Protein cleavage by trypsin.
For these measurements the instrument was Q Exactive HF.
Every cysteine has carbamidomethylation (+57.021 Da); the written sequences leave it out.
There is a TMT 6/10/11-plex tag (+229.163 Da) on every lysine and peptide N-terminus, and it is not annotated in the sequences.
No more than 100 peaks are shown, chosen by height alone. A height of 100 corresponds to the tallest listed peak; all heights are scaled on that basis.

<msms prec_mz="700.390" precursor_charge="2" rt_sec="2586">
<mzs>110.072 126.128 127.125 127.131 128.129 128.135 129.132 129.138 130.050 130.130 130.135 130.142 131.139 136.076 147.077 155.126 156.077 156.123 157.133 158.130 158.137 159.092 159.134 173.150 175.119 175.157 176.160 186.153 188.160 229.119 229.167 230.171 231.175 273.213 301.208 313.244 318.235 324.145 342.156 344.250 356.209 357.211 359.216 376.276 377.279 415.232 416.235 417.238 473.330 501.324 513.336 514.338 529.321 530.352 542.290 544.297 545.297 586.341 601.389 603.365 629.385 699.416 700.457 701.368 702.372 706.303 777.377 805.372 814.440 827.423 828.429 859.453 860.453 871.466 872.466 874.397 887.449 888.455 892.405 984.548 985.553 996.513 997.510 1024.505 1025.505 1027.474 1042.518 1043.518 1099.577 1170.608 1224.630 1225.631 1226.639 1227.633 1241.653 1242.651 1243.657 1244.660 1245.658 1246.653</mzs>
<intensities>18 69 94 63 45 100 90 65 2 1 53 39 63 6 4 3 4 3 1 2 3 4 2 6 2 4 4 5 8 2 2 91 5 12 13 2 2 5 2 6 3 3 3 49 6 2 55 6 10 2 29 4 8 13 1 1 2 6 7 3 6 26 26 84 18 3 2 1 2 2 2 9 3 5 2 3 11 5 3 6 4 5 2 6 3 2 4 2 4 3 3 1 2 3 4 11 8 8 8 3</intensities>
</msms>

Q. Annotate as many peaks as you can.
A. 376.276 (y1+ +K); 513.336 (y2+ +H); 814.440 (y4+ +DW); 871.466 (y5+ +G); 984.548 (y6+ +L); 1099.577 (y7+ +D); 301.208 (b1+ +A); 416.235 (b2+ +D); 529.321 (b3+ +L); 586.341 (b4+ +G); 887.449 (b6+ +DW); 1024.505 (b7+ +H); 273.213 (a1+); 501.324 (a3+); 859.453 (a6+); 996.513 (a7+); 229.119 (internal DL); 324.145 (internal WH); 110.072 (imm(H)); 159.092 (imm(W)); 230.171 (intact tag); 126.128 (reporter ion); 127.125 (reporter ion); 127.131 (reporter ion); 128.129 (reporter ion); 128.135 (reporter ion); 129.132 (reporter ion); 129.138 (reporter ion); 130.130 (reporter ion); 130.135 (reporter ion); 130.142 (reporter ion); 131.139 (reporter ion); 231.175 (intact tag isotope); 377.279 (y1+ isotope); 417.238 (b2+ isotope); 514.338 (y2+ isotope); 860.453 (a6+ isotope); 872.466 (y5+ isotope); 888.455 (b6+ isotope); 985.553 (y6+ isotope); 997.510 (a7+ isotope); 1025.505 (b7+ isotope)

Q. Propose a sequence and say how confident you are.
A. ADLGDWHK, probability 99%

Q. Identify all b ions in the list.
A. b1, b2, b3, b4, b6 and b7.